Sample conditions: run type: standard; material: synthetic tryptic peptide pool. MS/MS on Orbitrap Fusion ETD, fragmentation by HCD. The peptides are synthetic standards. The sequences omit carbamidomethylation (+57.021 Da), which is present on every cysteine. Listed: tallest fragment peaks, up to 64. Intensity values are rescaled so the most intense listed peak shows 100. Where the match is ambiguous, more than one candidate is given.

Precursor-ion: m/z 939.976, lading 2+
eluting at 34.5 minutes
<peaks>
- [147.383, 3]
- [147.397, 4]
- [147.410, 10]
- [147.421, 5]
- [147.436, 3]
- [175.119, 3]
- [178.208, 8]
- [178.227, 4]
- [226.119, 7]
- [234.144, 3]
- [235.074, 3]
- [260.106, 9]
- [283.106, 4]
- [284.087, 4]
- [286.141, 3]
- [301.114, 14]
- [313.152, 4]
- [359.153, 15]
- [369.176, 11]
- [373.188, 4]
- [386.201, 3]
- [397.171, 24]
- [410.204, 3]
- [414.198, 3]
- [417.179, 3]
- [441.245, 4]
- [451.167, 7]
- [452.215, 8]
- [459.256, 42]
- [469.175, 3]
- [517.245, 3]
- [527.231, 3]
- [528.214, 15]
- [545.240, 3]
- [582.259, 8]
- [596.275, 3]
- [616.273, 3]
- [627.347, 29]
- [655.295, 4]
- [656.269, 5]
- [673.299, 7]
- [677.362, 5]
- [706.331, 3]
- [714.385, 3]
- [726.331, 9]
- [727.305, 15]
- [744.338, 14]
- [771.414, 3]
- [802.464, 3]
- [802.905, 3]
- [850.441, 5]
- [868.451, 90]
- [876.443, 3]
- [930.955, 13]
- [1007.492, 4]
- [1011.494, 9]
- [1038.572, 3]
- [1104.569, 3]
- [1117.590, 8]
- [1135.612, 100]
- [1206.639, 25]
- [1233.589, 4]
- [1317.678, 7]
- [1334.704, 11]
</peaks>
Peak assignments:
- 226.119: internal-PQ
- 234.144: y(2)
- 260.106: internal-MQ
- 283.106: b(3)-H2O
- 284.087: b(3)-NH3
- 286.141: internal-GDL
- 301.114: b(3)
- 313.152: internal-PQS
- 373.188: internal-LMQ
- 386.201: a(4)
- 397.171: b(4)-NH3
- 410.204: internal-PGSPA
- 414.198: b(4)
- 417.179: internal-GDLM
- 441.245: y(4)-H2O
- 459.256: y(4)
- 517.245: a(5)
- 527.231: b(5)-H2O
- 528.214: b(5)-NH3
- 545.240: b(5)
- 627.347: y(6)
- 655.295: b(6)-H2O
- 656.269: b(6)-NH3
- 673.299: b(6)
- 714.385: y(7)
- 726.331: b(7)-H2O
- 727.305: b(7)-NH3
- 744.338: b(7)
- 771.414: y(8)
- 850.441: y(9)-H2O
- 868.451: y(9)
- 930.955: parent-H2O++
- 1011.494: b(10)
- 1038.572: y(11)
- 1117.590: y(12)-H2O
- 1135.612: y(12)
- 1206.639: y(13)
- 1317.678: y(14)-NH3
- 1334.704: y(14)
Sequences that fit:
  QGDLMQAPGLPGSPAPQSK 99%
PTMs: none
Molecular formula: C80H131N23O27S
Monoisotopic mass: 1877.9305 Da
Residues whose order the peaks leave open: Q1-D3, G9-L10, P14-A15, P16-Q17, S18-K19